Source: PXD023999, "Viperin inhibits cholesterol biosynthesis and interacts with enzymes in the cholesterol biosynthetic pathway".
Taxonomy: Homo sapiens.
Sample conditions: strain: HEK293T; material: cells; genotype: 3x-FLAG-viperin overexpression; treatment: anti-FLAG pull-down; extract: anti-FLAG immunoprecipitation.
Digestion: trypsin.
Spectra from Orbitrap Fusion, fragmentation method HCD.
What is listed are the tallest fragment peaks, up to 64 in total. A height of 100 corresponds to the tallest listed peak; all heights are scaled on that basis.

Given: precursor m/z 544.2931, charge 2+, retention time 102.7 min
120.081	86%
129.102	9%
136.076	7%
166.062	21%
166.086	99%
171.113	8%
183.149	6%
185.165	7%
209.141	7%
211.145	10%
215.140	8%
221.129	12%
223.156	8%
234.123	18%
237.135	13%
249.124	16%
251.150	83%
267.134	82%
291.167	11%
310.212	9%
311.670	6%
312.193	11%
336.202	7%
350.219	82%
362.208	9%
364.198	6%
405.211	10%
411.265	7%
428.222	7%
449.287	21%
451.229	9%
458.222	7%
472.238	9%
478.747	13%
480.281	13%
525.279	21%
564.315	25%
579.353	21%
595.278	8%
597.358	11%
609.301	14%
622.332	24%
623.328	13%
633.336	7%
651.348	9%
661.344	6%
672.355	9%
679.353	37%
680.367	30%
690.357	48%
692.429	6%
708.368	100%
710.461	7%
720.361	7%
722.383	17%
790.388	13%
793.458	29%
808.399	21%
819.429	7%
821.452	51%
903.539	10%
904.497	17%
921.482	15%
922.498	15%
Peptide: IHVVDSGLTF
Confidence in the match: 99%
Other candidates: none
Molecular formula: C50H78N12O15
Calculated mass: 1086.5710 Da
Matched intensity: 65%
Bonds covered: 8 of 9
Source protein: Cytosolic phospholipase A2 (PLA2G4A, P47712)
Location: 545-554
Organism: Homo sapiens
Precursor neutral mass: 1086.572 Da
Termini: one end was not made by the enzyme
Order taken from the database: I1-H2
Peak annotations: y1+ 166.086 | y2+ 267.134 | b2+ 251.150 | b3+ 350.219 | b4+ 449.287 | b5+ 564.315 | b6+ 651.348 | b7+ 708.368 | b8+ 821.452 | b9+ 922.498 | y2-H2O+ 249.124 | y3-H2O+ 362.208 | y7-H2O+ 720.361 | y8-H2O+ 819.429 | y9-H2O++ 478.747 | b6-H2O+ 633.336 | b7-H2O+ 690.357 | b9-H2O+ 904.497 | a2+ 223.156 | a8+ 793.458 | internal GL 171.113 | internal HV-CO 209.141 | internal LT 215.140 | internal HV 237.135 | internal HVV 336.202 | internal HVVD 451.229 | Imm-F 120.081